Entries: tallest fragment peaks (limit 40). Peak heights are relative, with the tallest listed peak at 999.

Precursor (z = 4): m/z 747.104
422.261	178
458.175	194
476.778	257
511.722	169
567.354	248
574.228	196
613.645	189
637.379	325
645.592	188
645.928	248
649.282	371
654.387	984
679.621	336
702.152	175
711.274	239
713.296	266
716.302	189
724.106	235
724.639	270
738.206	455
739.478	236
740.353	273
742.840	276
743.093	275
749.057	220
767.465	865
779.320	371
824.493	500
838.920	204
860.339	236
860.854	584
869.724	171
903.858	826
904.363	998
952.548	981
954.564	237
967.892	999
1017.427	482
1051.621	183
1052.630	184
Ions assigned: y8^2 = 511.72 | y11^2 = 713.30 | y13^2 = 860.34 | y14^2 = 903.86 | y15^2 = 967.89 | y15^3 = 645.59 | y16^2 = 1017.43 | b5 = 567.35 | b6 = 654.39 | b7 = 767.47 | b8 = 824.49 | b9 = 952.55 | b9^2 = 476.78 | b10 = 1051.62 | a7 = 739.48 | precursor-17^4 = 742.84 | y15^3 isotope = 645.93 | precursor-17^4 isotope = 743.09 | y14^2 isotope = 904.36 | b10 isotope = 1052.63
Best match: IRPISSIGQVQSYMEHHC(cam)NNSTDRR - high
Modified residues: carbamidomethylation on C18 | Elemental formula: C122H197N43O41S2 | Calculated mass: 2984.4094 Da | Neutral mass: 2984.387 Da | Stretches of unproven order: I1-S5, Y13-M14, E15-H17, C18-R25

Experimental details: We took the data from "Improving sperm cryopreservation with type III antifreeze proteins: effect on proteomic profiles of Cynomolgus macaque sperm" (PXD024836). The digesting enzyme was trypsin. Instrument used: timsTOF Pro.